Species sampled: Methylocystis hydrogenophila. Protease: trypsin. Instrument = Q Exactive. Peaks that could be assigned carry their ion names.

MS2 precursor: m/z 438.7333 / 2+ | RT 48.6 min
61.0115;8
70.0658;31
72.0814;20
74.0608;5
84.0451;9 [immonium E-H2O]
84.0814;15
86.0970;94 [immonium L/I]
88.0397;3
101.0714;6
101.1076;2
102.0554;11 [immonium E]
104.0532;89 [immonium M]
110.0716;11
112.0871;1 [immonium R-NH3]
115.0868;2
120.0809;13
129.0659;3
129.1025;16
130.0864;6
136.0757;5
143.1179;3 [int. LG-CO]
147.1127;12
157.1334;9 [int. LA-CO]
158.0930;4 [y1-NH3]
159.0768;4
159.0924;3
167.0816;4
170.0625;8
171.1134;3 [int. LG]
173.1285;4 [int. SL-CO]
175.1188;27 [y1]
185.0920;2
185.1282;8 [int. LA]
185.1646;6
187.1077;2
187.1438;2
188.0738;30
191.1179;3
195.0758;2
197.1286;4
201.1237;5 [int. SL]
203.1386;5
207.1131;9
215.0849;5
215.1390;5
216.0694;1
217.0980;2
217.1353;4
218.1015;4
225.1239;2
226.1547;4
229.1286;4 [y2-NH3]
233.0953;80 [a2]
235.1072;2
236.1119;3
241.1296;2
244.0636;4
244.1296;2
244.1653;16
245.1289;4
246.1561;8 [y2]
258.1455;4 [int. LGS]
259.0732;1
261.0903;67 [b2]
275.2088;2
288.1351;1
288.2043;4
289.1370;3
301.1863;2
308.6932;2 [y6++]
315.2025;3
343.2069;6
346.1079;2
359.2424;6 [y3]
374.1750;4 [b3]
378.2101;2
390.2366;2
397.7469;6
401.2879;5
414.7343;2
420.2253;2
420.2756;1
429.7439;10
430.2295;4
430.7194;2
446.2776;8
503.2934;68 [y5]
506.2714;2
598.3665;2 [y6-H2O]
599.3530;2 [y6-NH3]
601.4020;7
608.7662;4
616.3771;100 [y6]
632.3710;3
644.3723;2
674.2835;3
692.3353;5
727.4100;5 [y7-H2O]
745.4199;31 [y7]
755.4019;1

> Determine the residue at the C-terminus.
R, arginine.

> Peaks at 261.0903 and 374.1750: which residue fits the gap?
The peaks are 113.0847 apart, matching leucine or isoleucine (L/I) with residue mass 113.0841.

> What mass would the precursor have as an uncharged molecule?
Neutral mass = 2 × (m/z − 1.00728) = 875.452 Da.

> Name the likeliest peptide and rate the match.
MELGSLAR, 0.99

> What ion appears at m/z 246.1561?
The ion at m/z 246.1561 is y2, corresponding to the last 2 residues (AR), charge 1+.

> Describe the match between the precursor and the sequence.
Calculated m/z: 438.7340; error: -1.6 ppm.